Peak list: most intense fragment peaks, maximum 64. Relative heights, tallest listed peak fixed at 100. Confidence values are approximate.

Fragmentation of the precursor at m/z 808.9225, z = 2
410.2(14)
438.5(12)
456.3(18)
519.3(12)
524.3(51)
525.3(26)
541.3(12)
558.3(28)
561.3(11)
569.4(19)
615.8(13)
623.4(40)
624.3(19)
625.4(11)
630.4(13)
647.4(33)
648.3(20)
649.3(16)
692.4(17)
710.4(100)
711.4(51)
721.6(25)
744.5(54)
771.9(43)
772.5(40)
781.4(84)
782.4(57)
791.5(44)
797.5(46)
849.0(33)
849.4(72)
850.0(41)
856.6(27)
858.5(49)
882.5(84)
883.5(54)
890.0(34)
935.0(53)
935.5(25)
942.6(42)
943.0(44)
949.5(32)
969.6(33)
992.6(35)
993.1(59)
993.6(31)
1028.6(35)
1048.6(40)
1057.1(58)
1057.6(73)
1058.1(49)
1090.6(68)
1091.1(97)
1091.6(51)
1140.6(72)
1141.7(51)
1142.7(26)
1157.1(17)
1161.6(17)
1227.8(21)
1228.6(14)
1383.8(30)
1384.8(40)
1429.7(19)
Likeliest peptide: (+43.01)-LVTVISEAIEEGVQS
Reliability: 35%
Could also be: none of these, probability 65%
Neutral mass: 1615.830 Da
What each peak is:
410.2(14) unknown
438.5(12) b(4)-H2O
456.3(18) b(4)
519.3(12) y(5)
524.3(51) unknown
525.3(26) unknown
541.3(12) a(5)
558.3(28) unknown
561.3(11) unknown
569.4(19) b(5)
615.8(13) unknown
623.4(40) unknown
624.3(19) unknown
625.4(11) unknown
630.4(13) y(6)-H2O
647.4(33) unknown
648.3(20) unknown
649.3(16) unknown
692.4(17) unknown
710.4(100) unknown
711.4(51) unknown
721.6(25) unknown
744.5(54) unknown
771.9(43) unknown
772.5(40) unknown
781.4(84) unknown
782.4(57) unknown
791.5(44) unknown
797.5(46) unknown
849.0(33) unknown
849.4(72) unknown
850.0(41) unknown
856.6(27) b(8)
858.5(49) unknown
882.5(84) unknown
883.5(54) unknown
890.0(34) unknown
935.0(53) unknown
935.5(25) unknown
942.6(42) unknown
943.0(44) unknown
949.5(32) unknown
969.6(33) b(9)
992.6(35) unknown
993.1(59) unknown
993.6(31) unknown
1028.6(35) unknown
1048.6(40) y(10)
1057.1(58) unknown
1057.6(73) unknown
1058.1(49) unknown
1090.6(68) unknown
1091.1(97) unknown
1091.6(51) unknown
1140.6(72) unknown
1141.7(51) unknown
1142.7(26) unknown
1157.1(17) unknown
1161.6(17) y(11)
1227.8(21) b(11)
1228.6(14) b(11) isotope
1383.8(30) b(13)
1384.8(40) unknown
1429.7(19) unknown

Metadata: Organism of origin: Acidithiobacillus caldus. Digestion of the proteins employed trypsin. Spectra from LTQ Orbitrap Elite. Fragment masses are of low resolution, good to about 0.5 m/z.